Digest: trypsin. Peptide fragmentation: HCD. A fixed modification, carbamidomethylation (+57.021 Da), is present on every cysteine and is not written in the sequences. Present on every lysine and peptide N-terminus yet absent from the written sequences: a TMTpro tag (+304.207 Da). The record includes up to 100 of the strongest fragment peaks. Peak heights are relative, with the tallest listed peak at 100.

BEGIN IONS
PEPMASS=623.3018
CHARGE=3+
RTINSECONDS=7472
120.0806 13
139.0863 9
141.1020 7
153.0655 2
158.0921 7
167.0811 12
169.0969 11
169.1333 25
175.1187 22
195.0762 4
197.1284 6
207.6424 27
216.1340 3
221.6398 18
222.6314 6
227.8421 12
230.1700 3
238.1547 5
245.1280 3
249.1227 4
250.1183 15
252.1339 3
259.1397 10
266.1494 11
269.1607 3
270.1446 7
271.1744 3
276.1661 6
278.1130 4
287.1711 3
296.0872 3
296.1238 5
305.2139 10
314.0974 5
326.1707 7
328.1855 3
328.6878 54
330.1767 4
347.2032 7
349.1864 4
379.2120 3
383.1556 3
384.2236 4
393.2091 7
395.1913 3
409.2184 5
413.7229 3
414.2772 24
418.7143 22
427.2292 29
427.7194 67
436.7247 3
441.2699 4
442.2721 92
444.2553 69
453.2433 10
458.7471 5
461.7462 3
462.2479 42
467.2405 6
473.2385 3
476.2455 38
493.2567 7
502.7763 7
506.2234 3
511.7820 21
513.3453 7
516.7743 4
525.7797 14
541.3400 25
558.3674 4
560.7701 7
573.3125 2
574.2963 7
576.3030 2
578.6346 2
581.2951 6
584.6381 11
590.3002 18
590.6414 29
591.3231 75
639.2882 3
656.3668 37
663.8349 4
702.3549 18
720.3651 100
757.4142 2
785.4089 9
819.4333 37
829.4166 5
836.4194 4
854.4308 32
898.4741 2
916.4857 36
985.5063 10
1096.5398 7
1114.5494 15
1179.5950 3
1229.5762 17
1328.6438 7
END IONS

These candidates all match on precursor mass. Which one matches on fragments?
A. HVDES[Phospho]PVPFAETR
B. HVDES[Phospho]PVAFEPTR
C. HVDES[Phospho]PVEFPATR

C. Matched b and y ion counts: 15 for A, 14 for B and 19 for C.

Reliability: confident
Marked peaks:
m/z 720.3651: y6
m/z 442.2721: b1
m/z 591.3231: y5
m/z 444.2553: y4
m/z 427.7194: b5-H3PO4++
m/z 328.6878: b3++
m/z 476.2455: b6-H3PO4++
m/z 656.3668: b3
m/z 819.4333: y7
m/z 916.4857: y8
m/z 854.4308: b5-H3PO4
m/z 590.6414: precursor-H3PO4+++
m/z 427.2292: y4-NH3
m/z 169.1333: internal PV-CO
m/z 541.3400: b2
m/z 414.2772: a1
m/z 175.1187: y1
m/z 590.3002: b8-H3PO4++
m/z 221.6398: b1++
m/z 702.3549: y6-H2O
m/z 1229.5762: y11-H3PO4
m/z 1114.5494: y10-H3PO4
m/z 525.7797: b7-H3PO4++
m/z 120.0806: Imm-F
m/z 169.0969: internal PA
m/z 985.5063: y9-H3PO4
m/z 305.2139: intact tag
m/z 259.1397: y2-NH3
m/z 785.4089: b4
m/z 270.1446: internal PAT
m/z 1328.6438: y12-H3PO4
m/z 347.2032: y3
m/z 326.1707: internal PVE
m/z 393.2091: b4++
m/z 574.2963: y5-NH3
m/z 158.0921: y1-NH3
m/z 513.3453: a2
m/z 493.2567: y9-H3PO4++
m/z 141.1020: internal PA-CO
m/z 197.1284: internal PV
m/z 276.1661: y2
m/z 222.6314: y4++
m/z 458.7471: y8++
m/z 330.1767: y3-NH3
m/z 663.8349: b9-H3PO4++
m/z 1179.5950: b8-H3PO4
m/z 245.1280: internal FP
m/z 271.1744: b2++
m/z 473.2385: internal PVEF
m/z 252.1339: internal PAT-H2O
m/z 639.2882: b8++
m/z 573.3125: y5-H2O
m/z 757.4142: a4
m/z 898.4741: y8-H2O